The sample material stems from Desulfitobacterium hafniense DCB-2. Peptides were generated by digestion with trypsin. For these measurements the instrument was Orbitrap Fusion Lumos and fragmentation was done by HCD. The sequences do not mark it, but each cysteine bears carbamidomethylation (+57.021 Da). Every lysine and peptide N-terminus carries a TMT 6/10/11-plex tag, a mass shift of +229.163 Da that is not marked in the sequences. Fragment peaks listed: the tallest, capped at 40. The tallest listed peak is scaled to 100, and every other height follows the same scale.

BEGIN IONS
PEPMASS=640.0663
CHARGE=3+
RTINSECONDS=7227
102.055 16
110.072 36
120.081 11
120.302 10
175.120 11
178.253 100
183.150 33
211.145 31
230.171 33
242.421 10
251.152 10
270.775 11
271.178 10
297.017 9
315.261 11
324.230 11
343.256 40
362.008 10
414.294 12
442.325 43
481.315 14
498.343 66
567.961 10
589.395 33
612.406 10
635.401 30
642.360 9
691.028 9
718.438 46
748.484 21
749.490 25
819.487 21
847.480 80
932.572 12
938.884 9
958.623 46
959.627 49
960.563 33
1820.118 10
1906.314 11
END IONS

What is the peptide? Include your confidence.
1. IVFEELPILHPIIR | 99%

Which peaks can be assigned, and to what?
y1 +R	175.120
y4 +PII	498.343
y5 +H	635.401
y6 +L	748.484
y8 +PI	958.623
b1 +I	343.256
b2 +V	442.325
b3 +F	589.395
b4 +E	718.438
b5 +E	847.480
b6 +L	960.563
y2-NH3	271.178
y4-NH3	481.315
a1	315.261
a5	819.487
a6	932.572
int. LP-CO	183.150
int. LP	211.145
int. LH	251.152
int. LPI	324.230
imm E	102.055
imm H	110.072
imm F	120.081
cleaved tag	230.171
y8 M+1	959.627